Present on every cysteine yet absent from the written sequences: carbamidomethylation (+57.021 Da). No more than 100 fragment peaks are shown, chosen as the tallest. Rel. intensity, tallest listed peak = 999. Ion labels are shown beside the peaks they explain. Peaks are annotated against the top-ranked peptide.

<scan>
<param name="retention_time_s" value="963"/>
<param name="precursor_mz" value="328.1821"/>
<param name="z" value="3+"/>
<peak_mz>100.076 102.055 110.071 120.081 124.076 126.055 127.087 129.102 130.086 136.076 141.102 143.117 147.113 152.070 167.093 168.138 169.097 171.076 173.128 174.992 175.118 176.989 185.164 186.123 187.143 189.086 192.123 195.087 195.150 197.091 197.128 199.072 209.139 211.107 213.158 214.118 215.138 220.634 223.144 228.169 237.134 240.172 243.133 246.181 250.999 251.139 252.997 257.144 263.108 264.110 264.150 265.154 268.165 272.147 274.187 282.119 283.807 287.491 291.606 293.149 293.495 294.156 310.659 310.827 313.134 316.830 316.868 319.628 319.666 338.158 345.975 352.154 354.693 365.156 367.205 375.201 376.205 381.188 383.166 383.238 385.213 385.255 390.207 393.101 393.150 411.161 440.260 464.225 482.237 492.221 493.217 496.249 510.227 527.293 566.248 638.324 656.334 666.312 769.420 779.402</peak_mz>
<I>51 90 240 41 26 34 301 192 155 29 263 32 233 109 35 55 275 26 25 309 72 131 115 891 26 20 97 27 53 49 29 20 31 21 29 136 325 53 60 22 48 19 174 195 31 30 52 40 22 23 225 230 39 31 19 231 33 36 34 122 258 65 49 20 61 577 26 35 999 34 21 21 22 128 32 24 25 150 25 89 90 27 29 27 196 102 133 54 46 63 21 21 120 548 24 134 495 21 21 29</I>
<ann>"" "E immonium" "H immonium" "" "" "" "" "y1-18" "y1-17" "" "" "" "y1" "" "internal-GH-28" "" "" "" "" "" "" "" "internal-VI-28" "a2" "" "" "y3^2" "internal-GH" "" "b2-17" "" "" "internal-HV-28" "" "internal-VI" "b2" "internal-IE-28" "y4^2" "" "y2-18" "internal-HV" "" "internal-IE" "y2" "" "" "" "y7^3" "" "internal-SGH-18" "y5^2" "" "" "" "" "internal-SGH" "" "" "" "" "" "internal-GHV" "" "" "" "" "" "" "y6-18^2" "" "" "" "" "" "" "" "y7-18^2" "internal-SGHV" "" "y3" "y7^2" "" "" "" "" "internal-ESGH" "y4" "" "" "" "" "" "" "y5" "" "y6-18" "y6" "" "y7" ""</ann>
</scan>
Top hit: NVIESGHVK - very strong, 99%
Molecular formula: C42H71N13O14
Calculated mass: 981.5243 Da
Mass error: +0.1 ppm
Bond coverage: 7 of 8
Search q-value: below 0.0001
Observed mass: 981.524 Da

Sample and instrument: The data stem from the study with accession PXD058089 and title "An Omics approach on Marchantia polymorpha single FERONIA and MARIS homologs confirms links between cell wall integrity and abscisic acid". The sample originates from Marchantia polymorpha. The sample: run type: fraction series; material: thallus with rhizoids; pooled conditions: Tak-1, Tak-2, Mpfer-1, Mpmri-1; extract: strong cation exchange fractionation; fraction: SCX fraction 8. Proteins were cut into peptides with trypsin. Instrument = Q Exactive Plus; fragmentation = HCD.